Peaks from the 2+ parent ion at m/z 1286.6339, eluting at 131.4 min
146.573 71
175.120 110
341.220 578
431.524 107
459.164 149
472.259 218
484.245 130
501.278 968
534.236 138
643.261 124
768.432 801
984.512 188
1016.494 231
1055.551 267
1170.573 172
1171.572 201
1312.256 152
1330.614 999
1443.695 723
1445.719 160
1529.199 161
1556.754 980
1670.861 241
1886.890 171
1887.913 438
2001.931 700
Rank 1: ILNMVDGC[+57.0215]ILLC[+57.0215]DASEGPLPQTR
Confidence in the match: 0.99
Modified residues: carbamidomethylation on C8 and carbamidomethylation on C12 | Chemical formula: C108H182N30O36S3 | Calculated mass: 2571.2495 Da | Share of listed intensity explained: 81% | Bonds covered: 13 of 22 | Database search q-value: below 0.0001 | Source protein: Large ribosomal subunit assembly factor BipA (bipA, A0A150WCS3) | Protein positions: 91-113 | Precursor neutral mass: 2571.253 Da
Peak labels:
1330.614,y12
1556.754,y14
501.278,y4
768.432,y7
1443.695,y13
2001.931,y18
341.220,b3
1055.551,y10
1016.494,b9
472.259,b4
1171.572,y11 isotope
984.512,y9
1170.573,y11
1886.890,y17
484.245,y4-17
175.120,y1

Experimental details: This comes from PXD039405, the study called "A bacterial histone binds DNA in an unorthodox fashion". Conditions of this sample: organism: Bdellovibrio bacteriovorus; material: cells; extract: whole cell extract; method: Q Exactive, HCD, 120 min gradient. The peptides result from digestion with trypsin. Fragmentation = HCD.